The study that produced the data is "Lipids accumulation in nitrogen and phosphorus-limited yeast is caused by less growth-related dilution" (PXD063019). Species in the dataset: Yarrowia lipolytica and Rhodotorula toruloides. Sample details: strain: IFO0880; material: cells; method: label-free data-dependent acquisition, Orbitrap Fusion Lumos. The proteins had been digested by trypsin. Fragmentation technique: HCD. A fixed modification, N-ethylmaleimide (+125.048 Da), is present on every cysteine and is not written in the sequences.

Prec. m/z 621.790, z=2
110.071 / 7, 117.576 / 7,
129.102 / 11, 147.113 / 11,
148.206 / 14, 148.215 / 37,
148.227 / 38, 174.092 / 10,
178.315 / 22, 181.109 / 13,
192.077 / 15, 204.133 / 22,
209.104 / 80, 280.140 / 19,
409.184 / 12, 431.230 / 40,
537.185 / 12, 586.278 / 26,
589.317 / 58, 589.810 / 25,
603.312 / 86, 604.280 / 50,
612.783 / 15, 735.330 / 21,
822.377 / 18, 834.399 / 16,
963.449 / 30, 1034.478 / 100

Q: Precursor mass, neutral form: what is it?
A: The expression (m/z − 1.00728) × 2 evaluates to 1241.565 Da.

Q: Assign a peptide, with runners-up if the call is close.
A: AHAEVWSEEGK
Posterior probability: 0.99

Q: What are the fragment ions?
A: 147.11 -> y1 | 204.13 -> y2 | 735.33 -> y6 | 834.40 -> y7 | 963.45 -> y8 | 1034.48 -> y9 | 586.28 -> y10 2+ | 209.10 -> b2 | 280.14 -> b3 | 409.18 -> b4 | 129.10 -> y1-H2O | 181.11 -> a2 | 612.78 -> precursor-H2O 2+ | 110.07 -> immonium H